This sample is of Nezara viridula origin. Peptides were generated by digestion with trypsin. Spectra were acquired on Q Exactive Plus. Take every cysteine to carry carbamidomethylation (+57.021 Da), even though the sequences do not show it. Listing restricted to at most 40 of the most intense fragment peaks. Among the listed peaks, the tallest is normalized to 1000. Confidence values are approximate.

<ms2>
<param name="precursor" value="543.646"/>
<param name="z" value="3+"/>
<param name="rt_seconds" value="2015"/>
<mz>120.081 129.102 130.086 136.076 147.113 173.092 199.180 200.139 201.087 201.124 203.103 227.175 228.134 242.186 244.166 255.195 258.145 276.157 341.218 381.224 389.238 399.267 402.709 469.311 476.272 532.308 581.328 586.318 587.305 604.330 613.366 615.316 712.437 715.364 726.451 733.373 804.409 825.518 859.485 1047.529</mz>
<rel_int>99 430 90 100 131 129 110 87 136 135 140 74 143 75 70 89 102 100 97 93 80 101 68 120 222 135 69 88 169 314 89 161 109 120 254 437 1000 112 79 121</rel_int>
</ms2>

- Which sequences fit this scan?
  #1 LKNILSGVAEQSLEK	0.99

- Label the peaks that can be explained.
  129.10 [y1-H2O]; 130.09 [y1-NH3]; 147.11 [y1]; 173.09 [int(AE-CO)]; 199.18 [int(IL-CO)]; 200.14 [int(NI-CO)]; 201.09 [int(AE)]; 201.12 [int(LS)]; 227.18 [int(IL)]; 228.13 [int(NI)]; 242.19 [b2]; 258.15 [y2-H2O]; 276.16 [y2]; 341.22 [int(NIL)]; 389.24 [y3]; 402.71 [y7^2]; 469.31 [b4]; 476.27 [y4]; 586.32 [y5-H2O]; 587.31 [y5-NH3]; 604.33 [y5]; 715.36 [y6-H2O]; 726.45 [b7]; 733.37 [y6]; 804.41 [y7]; 825.52 [b8]; 1047.53 [y10]

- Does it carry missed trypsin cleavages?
  The missed-cleavage count is 1, with no cut after K2.

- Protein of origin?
  Neuropeptide (NEZAVI_LOCUS15768, A0A9P0MZJ6), residues 97 to 111.

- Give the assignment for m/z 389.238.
  The ion observed at m/z 389.238 is y3. It represents the last 3 residues (LEK), charge 1+.

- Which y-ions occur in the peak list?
  y1, y2, y3, y4, y5, y6, y7 and y10.